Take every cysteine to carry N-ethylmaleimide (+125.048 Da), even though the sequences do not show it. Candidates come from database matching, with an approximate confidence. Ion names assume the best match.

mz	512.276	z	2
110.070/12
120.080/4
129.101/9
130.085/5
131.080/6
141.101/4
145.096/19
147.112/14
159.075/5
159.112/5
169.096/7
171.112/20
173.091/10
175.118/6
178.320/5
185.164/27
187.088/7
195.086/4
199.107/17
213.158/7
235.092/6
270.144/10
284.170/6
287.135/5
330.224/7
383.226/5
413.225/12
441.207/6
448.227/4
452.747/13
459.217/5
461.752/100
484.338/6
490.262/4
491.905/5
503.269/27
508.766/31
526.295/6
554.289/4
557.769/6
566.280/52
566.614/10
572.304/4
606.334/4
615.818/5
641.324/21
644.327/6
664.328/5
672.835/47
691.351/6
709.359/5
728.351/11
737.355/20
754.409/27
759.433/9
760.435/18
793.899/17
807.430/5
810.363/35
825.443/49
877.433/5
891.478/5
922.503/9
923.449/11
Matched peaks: 147.112 is y(1) +K, 284.170 is y(2) +H, 526.295 is y(4) +EL, 641.324 is y(5) +D, 754.409 is y(6) +L, 825.443 is y(7) +A, 413.225 is y(7)++, 922.503 is y(8) +P, 461.752 is y(8)++, 199.107 is b(2) +TP, 270.144 is b(3) +A, 383.226 is b(4) +L, 877.433 is b(8), 129.101 is y(1)-H2O, 130.085 is y(1)-NH3, 807.430 is y(7)-H2O, 452.747 is y(8)-H2O++, 171.112 is a(2), 503.269 is p-H2O++, 141.101 is internal PA-CO, 169.096 is internal PA, 110.070 is H immonium
Interpretation: TPALDELHK [confident, 99%]
Modified residues: none
Elemental formula: C45H74N12O15
Theoretical neutral mass: 1022.5397 Da
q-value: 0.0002
Peptide ends: one end was not made by the enzyme
Residues the ladder does not order: E6-L7

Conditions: The study's record names Yarrowia lipolytica and Rhodotorula toruloides. Sample details: strain: IFO0880; material: cells; method: label-free data-dependent acquisition, Orbitrap Fusion Lumos. The peptides result from digestion with trypsin. Method used for fragmentation: HCD.